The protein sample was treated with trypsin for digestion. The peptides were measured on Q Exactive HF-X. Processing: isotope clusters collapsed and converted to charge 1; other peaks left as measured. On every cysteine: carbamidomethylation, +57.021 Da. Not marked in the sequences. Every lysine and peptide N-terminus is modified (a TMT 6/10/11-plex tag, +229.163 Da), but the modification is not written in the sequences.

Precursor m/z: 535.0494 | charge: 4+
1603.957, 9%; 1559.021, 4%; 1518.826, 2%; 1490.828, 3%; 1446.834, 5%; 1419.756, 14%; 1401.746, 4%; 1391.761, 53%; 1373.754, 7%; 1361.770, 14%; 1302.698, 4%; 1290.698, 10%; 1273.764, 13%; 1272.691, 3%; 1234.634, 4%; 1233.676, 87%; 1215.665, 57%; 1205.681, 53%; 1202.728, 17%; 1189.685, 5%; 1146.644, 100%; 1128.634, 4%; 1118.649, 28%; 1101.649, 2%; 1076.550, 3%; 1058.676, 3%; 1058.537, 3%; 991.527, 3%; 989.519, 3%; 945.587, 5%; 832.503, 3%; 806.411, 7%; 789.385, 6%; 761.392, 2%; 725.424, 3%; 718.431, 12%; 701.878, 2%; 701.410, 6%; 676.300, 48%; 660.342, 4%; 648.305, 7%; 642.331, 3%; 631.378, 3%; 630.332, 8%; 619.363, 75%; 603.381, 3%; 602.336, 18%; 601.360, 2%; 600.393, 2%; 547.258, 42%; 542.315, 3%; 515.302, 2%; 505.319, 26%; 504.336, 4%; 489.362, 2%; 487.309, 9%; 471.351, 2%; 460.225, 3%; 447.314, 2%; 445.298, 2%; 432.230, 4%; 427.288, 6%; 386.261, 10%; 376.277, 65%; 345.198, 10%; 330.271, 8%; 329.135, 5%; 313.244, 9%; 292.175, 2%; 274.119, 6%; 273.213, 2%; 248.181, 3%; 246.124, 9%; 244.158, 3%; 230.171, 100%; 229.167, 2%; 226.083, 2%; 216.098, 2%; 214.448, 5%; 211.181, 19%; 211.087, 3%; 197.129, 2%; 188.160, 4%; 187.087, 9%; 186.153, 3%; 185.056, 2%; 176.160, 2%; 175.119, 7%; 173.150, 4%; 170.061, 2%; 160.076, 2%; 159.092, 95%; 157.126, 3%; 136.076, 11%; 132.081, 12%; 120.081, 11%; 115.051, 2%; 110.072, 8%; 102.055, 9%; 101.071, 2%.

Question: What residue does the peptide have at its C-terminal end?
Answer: Lysine [K].

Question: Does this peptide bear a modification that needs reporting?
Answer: No, there is none to report.

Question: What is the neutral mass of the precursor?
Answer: (m/z − 1.00728) × 4 = 2136.168 Da.

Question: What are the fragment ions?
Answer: 376.28 (y(1) +K) | 505.32 (y(2) +E) | 619.36 (y(3) +N) | 718.43 (y(4) +V) | 345.20 (b(1) +D) | 432.23 (b(2) +S) | 547.26 (b(3) +D) | 676.30 (b(4) +E) | 789.39 (b(5) +L) | 1146.64 (b(6) +K) | 1233.68 (b(7) +S) | 1419.76 (b(8) +W) | 1518.83 (b(9) +V) | 487.31 (y(2)-H2O) | 244.16 (y(2)-H2O 2+) | 602.34 (y(3)-NH3) | 701.41 (y(4)-NH3) | 1128.63 (b(6)-H2O) | 1215.67 (b(7)-H2O) | 1401.75 (b(8)-H2O) | 648.31 (a(4)) | 761.39 (a(5)) | 1118.65 (a(6)) | 1205.68 (a(7)) | 1391.76 (a(8)) | 1490.83 (a(9)) | 246.12 (int. SW-CO) | 274.12 (int. SW) | 427.29 (int. KS-H2O) | 445.30 (int. KS) | 471.35 (int. LK) | 600.39 (int. ELK) | 631.38 (int. KSW) | 102.06 (Imm-E) | 159.09 (Imm-W) | 230.17 (whole tag)

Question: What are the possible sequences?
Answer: DSDELKSWVNEK (firm)

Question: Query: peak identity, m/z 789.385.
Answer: m/z 789.385 is b(5): the first 5 residues (DSDEL), charge 1+.

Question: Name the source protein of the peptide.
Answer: Spectrin alpha chain, non-erythrocytic 1 (SPTAN1, Q13813), residues 581 to 592.